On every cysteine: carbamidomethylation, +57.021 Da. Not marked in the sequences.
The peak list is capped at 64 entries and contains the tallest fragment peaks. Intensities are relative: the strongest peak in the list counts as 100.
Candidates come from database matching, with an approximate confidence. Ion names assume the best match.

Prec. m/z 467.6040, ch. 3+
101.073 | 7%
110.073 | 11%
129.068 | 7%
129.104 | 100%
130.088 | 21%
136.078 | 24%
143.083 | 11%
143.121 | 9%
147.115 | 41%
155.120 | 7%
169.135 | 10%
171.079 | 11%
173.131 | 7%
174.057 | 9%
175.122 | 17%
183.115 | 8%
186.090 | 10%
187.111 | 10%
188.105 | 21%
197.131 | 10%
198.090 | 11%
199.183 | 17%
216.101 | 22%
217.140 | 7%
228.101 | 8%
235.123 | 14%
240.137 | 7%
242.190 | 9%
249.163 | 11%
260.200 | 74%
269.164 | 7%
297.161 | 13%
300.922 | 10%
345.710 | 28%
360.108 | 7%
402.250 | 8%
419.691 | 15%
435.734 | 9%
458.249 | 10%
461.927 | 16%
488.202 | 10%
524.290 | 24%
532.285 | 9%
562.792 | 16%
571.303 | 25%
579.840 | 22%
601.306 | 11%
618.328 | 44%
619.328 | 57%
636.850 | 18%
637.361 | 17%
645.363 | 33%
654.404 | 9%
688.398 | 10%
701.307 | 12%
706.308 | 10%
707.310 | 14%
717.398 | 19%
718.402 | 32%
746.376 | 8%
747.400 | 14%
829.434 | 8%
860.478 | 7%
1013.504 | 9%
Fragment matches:
* 101.073 = Q immonium
* 129.104 = y1-H2O+
* 130.088 = y1-NH3+
* 147.115 = y1+
* 183.115 = b2-NH3+
* 242.190 = y2-H2O+
* 260.200 = y2+
* 297.161 = b3-NH3+
* 360.108 = internal DED
* 461.927 = precursor-NH3+++
* 488.202 = internal KDED
* 524.290 = b5-NH3+
* 562.792 = b10-NH3++
* 571.303 = b10++
* 619.328 = b11-NH3++
* 636.850 = y11++
* 654.404 = b6+
* 747.400 = y6+
* 860.478 = y7+
Interpretation: KANVQIKDEDLK
Reliability: 90%
PTMs: none | Formula: C60H105N17O21 | Calculated mass: 1399.7671 Da | Matched intensity: 44% | Cleavages seen: 5 of 11 | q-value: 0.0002 | Protein match: Foldase protein PrsA (prsA, A0AAW9K2S6) | Position in protein: 268-279 | Taxon: Carnobacterium maltaromaticum

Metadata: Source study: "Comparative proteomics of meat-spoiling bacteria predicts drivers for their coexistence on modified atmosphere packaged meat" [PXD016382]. Recorded for this sample: material: bacterial cells; medium: meat simulation medium; time: exponential growth phase. Peptides were produced with trypsin as the protease. Which instrument and fragmentation? Q Exactive HF-X and HCD.